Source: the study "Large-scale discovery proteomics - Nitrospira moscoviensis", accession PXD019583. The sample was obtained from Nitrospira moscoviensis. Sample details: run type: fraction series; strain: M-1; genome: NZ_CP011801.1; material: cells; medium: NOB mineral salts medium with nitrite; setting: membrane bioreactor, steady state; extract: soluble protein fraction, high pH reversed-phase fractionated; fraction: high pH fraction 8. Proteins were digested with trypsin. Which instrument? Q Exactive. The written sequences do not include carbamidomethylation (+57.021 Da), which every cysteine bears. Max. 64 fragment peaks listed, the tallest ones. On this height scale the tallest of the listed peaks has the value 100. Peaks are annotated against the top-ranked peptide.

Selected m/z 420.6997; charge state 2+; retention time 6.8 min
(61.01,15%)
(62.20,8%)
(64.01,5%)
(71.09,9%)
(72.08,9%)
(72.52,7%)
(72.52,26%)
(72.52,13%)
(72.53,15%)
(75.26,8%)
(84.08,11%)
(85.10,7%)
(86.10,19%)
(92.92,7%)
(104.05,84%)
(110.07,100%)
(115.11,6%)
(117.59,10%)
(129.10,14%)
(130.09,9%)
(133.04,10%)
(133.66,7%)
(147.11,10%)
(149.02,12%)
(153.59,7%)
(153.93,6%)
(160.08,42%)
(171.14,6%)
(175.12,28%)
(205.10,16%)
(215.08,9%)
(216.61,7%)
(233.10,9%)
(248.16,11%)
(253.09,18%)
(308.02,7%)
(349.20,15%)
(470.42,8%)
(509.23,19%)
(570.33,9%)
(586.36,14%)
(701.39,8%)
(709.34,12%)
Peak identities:
* 147.11 = y1
* 248.16 = y2
* 349.20 = y3
* 509.23 = y4
* 709.34 = y6
* 233.10 = b2
* 129.10 = y1-H2O
* 130.09 = y1-NH3
* 215.08 = b2-H2O
* 205.10 = a2
* 72.08 = imm. V
* 84.08 = imm. K-NH3
* 104.05 = imm. M
* 133.04 = imm. C(cam)
Possible sequences:
* MTVCTTK	0.99
Bonds covered: 6 of 6 | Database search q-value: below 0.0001 | From protein: Aminotransferase (dapL, A0A0K2G7A0) | Organism: Nitrospira moscoviensis | Neutral mass: 839.385 Da